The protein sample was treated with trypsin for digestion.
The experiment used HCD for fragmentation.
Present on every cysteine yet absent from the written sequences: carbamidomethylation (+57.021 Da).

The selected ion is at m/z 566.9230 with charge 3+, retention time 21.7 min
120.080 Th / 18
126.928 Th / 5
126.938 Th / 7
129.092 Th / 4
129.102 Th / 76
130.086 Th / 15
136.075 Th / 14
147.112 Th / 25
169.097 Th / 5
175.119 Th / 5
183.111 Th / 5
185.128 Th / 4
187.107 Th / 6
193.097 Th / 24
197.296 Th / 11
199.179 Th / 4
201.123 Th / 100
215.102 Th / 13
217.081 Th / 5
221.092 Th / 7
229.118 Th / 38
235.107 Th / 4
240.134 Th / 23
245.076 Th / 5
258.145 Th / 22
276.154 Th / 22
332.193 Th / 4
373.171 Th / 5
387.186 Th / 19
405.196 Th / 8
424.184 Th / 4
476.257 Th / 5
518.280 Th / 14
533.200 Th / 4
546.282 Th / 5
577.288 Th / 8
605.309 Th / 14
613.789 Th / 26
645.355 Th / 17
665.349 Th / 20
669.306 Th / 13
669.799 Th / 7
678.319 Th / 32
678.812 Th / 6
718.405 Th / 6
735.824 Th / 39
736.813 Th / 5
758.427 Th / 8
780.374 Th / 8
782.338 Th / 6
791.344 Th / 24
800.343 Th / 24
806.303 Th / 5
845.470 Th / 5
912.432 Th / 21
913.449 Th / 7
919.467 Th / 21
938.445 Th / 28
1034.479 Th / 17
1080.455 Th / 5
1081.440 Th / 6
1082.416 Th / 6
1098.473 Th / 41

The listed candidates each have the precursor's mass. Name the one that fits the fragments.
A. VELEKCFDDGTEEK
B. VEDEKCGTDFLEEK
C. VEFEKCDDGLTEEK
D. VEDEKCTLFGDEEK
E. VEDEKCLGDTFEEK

The answer is B. How many b and y ions match? 6 for A, 12 for B, 6 for C, 10 for D and 10 for E.

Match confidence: 99%
Peak annotations: 201.123: a2, 129.102: y1-18, 1098.473: y9, 735.824: y12^2, 229.118: b2, 938.445: y8, 613.789: y10^2, 147.112: y1, 791.344: y13-18^2, 800.343: y13^2, 258.145: y2-18, 276.154: y2, 665.349: y5, 387.186: y3-18, 120.080: imm. F, 130.086: y1-17, 518.280: y4, 669.306: y11-18^2, 405.196: y3, 780.374: y6, 669.799: y11-17^2, 1081.440: y9-17, 1080.455: y9-18, 217.081: TD internal, 245.076: ED internal, 373.171: DEK internal, 533.200: DEKC internal